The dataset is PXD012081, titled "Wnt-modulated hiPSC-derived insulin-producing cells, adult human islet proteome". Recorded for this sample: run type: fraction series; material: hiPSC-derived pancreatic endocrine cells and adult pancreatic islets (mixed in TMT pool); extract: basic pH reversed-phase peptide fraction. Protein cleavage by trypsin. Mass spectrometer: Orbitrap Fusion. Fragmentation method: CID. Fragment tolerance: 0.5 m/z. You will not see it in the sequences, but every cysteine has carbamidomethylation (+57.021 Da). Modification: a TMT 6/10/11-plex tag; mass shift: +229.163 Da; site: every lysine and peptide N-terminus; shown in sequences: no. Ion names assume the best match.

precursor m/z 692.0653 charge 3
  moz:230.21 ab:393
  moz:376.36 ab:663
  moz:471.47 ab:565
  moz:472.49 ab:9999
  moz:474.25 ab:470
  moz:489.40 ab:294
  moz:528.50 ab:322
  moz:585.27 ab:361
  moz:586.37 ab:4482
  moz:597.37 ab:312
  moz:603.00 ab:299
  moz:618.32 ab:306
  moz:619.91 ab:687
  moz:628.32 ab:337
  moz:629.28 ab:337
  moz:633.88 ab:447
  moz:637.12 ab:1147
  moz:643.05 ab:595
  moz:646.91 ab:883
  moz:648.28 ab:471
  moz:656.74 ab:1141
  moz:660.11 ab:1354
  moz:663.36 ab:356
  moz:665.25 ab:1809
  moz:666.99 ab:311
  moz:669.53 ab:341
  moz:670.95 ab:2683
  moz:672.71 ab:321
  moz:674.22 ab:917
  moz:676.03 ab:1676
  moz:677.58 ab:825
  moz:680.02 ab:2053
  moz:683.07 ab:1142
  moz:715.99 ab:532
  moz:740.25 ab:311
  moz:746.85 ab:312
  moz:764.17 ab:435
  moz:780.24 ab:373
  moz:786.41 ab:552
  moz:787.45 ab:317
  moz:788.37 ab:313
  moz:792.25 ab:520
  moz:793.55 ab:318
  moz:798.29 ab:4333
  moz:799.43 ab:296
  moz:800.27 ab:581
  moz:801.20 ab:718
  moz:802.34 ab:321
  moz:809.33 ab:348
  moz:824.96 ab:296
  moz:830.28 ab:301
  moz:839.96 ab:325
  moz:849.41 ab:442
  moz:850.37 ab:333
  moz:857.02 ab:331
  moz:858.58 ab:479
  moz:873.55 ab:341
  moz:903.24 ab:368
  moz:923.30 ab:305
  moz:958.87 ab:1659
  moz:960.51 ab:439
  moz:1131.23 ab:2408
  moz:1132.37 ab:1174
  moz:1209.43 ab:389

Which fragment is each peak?
586.37 y6^2; 858.58 y10^2; 474.25 b2 +ED; 660.11 b3 +W; 903.24 b5 +NE; 1131.23 b7 +ID; 670.95 b9^2 +PI; 472.49 y8^3 or y4^2; 1132.37 b7 13C

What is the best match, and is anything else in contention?
EDWNEIDPIKK
Conf.: fairly confident, 90%